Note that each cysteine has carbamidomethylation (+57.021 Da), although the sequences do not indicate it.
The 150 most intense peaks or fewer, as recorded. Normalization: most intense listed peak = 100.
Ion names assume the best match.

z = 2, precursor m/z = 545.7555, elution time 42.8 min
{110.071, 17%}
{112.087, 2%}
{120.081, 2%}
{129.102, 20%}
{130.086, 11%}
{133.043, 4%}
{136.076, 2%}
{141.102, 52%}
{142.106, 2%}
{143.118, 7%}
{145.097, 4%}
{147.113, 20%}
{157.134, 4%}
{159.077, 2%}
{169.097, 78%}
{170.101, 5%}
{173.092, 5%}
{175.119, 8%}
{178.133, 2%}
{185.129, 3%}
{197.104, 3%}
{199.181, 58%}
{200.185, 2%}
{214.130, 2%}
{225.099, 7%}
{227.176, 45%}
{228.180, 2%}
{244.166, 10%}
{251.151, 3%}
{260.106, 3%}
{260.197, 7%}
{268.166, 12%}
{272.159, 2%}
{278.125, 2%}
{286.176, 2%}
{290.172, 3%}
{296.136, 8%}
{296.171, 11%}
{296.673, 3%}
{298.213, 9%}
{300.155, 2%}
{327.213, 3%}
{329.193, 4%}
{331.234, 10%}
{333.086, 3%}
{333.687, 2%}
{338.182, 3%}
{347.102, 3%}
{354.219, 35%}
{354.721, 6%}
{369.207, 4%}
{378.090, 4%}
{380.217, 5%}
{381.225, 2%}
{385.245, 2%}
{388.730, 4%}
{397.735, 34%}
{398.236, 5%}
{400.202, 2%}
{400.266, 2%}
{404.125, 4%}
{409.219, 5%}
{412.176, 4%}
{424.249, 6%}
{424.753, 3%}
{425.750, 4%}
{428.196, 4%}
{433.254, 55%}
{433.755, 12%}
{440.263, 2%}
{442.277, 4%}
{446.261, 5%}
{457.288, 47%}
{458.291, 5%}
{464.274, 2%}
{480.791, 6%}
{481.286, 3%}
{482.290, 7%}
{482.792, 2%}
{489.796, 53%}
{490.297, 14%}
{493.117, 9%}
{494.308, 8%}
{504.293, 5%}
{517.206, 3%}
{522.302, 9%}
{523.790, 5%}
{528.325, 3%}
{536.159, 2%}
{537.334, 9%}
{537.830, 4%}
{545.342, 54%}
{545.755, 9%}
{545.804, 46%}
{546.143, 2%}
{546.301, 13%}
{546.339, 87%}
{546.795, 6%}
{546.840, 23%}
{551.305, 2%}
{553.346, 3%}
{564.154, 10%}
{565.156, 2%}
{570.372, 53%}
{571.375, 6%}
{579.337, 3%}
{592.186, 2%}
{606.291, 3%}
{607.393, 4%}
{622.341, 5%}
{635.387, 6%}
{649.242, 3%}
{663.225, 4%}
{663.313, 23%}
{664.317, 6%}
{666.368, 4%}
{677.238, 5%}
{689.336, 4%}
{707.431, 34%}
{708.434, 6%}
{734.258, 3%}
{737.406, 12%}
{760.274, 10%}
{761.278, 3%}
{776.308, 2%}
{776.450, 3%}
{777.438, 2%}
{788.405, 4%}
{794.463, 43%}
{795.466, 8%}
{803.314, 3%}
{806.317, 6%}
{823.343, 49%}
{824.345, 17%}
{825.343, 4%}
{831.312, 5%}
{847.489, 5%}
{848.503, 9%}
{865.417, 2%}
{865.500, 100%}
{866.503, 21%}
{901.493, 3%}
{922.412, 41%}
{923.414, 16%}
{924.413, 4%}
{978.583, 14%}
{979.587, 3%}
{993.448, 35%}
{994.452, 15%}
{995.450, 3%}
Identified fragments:
m/z 147.11: y1
m/z 260.20: y2
m/z 331.23: y3
m/z 446.26: y4
m/z 606.29: y5
m/z 663.31: y6
m/z 823.34: y7
m/z 412.18: y7²⁺
m/z 922.41: y8
m/z 993.45: y9
m/z 169.10: b2
m/z 268.17: b3
m/z 428.20: b4
m/z 760.27: b7
m/z 831.31: b8
m/z 129.10: y1-H2O
m/z 130.09: y1-NH3
m/z 806.32: y7-NH3
m/z 141.10: a2
m/z 400.20: a4
m/z 803.31: a8
m/z 545.76: p²⁺
m/z 300.16: DAL internal
m/z 333.09: GCD internal
m/z 347.10: CDA internal
m/z 378.09: CGC internal
m/z 404.13: GCDA internal
m/z 493.12: CGCD internal
m/z 133.04: Imm-C(cam)
m/z 142.11: a2 M+1
m/z 170.10: b2 M+1
m/z 664.32: y6 M+1
m/z 761.28: b7 M+1
m/z 824.35: y7 M+1
m/z 825.34: y7 M+2
m/z 923.41: y8 M+1
m/z 924.41: y8 M+2
m/z 994.45: y9 M+1
m/z 995.45: y9 M+2
Leading candidate: PAVCGCDALK (prob. 0.99)
Formula: C44H75N13O15S2 | Calculated monoisotopic mass: 1089.4947 Da | Explained intensity: 29% | Neutral mass: 1089.496 Da | Order not fixed by the main ion series: none

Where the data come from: Material from Dehalobacter restrictus was analysed. Proteolytic enzyme: trypsin. Instrument and fragmentation method: Orbitrap Exploris 480, HCD.